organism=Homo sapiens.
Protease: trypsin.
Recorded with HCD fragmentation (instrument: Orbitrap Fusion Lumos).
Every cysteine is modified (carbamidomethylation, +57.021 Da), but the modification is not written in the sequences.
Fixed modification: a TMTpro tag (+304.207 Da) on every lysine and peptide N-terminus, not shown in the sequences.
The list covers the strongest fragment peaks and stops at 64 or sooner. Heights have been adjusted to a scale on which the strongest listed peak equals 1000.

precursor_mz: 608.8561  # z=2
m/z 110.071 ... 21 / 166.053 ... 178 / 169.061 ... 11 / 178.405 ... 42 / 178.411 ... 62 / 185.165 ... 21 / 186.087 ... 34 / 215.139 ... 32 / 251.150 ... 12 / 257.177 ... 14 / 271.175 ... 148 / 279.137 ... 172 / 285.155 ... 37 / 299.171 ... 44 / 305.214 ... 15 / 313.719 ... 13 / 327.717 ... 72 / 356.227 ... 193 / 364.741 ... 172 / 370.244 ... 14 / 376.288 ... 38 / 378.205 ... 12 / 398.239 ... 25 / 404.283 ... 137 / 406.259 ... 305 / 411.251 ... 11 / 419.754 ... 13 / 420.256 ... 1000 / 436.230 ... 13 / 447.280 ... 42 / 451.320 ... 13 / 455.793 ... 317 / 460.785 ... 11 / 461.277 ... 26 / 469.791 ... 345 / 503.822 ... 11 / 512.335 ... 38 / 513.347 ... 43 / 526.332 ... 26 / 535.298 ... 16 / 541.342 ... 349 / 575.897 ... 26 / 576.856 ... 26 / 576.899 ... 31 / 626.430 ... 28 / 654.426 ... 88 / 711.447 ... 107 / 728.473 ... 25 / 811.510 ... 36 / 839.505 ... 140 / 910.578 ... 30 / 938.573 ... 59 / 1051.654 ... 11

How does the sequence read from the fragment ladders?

Precursor (2+) at m/z 608.8561: neutral mass 1215.698 Da.

The y-ion series, read from the C-terminus, with a start of 19.018 (water plus a proton):
y1 166.053: +147.035 = M(+15.99)
y2 279.137: +113.084 = L/I
y3 378.205: +99.068 = V
MH+ minus the last y ion: 838.50 = a gap (residues unknown)

b fragments, read from the N-terminus, starting with one proton (1.007):
b1 404.283: +403.276 = V with the terminal +304.21
b2 541.342: +137.059 = H
b3 654.426: +113.084 = L/I
b4 711.447: +57.021 = G
b5 839.505: +128.058 = Q
b6 938.573: +99.068 = V
b7 1051.654: +113.081 = L/I
(MH+ - H2O) less the final b ion: 147.04 = M(+15.99)

Calculated mass 1215.697 Da; matched peptide VHIGQVIM(ox). The mass differences alone cannot distinguish L from I.

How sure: 99%
Assignments: 166.05 y1 +M(ox), 279.14 y2 +I, 378.21 y3 +V, 404.28 b1 +V, 541.34 b2 +H, 654.43 b3 +I, 711.45 b4 +G, 356.23 b4²⁺, 839.51 b5 +Q, 420.26 b5²⁺, 938.57 b6 +V, 469.79 b6²⁺, 1051.65 b7 +I, 526.33 b7²⁺, 215.14 y2-CH4SO, 411.25 b5-H2O²⁺, 460.79 b6-H2O²⁺, 461.28 b6-NH3²⁺, 376.29 a1, 513.35 a2, 626.43 a3, 811.51 a5, 910.58 a6, 576.86 precursor-CH4SO²⁺, 186.09 internal GQ, 251.15 internal HI, 285.16 internal GQV, 299.17 internal IGQ, 398.24 internal IGQV, 436.23 internal HIGQ, 110.07 imm H, 305.21 tag ion